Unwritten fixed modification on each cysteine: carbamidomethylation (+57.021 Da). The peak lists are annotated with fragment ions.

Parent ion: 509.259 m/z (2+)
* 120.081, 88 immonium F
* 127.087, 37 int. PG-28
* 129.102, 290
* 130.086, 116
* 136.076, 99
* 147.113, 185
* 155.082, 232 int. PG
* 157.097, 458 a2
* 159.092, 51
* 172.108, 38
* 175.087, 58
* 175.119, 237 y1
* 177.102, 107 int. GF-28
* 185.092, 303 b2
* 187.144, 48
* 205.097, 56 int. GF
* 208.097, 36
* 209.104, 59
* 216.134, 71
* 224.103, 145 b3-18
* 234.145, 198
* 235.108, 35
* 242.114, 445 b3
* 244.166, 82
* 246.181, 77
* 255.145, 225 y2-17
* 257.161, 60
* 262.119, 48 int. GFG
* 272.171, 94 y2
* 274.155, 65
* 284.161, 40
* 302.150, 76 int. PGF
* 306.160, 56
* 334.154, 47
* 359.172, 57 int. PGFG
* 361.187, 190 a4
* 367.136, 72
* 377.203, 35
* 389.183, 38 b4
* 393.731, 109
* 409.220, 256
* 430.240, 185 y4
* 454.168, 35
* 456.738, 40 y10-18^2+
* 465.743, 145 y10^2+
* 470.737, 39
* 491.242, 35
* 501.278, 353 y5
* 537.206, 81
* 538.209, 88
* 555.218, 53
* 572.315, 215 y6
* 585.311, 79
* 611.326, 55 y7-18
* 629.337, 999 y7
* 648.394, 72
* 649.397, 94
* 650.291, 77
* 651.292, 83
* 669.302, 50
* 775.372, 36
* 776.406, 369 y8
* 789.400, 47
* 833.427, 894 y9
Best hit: SPGFGAAGTPR
Reliability: 99%
Formula: C44H68N14O14
Intensity explained: 67%
Bonds covered: 9 of 10
Observed mass: 1016.503 Da
Order not shown by the fragments: G8-T9

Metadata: The sample material stems from Homo sapiens. Recorded for this sample: clinical group: histologically normal; time: adult; material: monocytes; extract: basic reversed-phase peptide fractionation; method: basic reversed-phase fractionation, LTQ Orbitrap Elite; fraction: 22. The fragments were produced by HCD.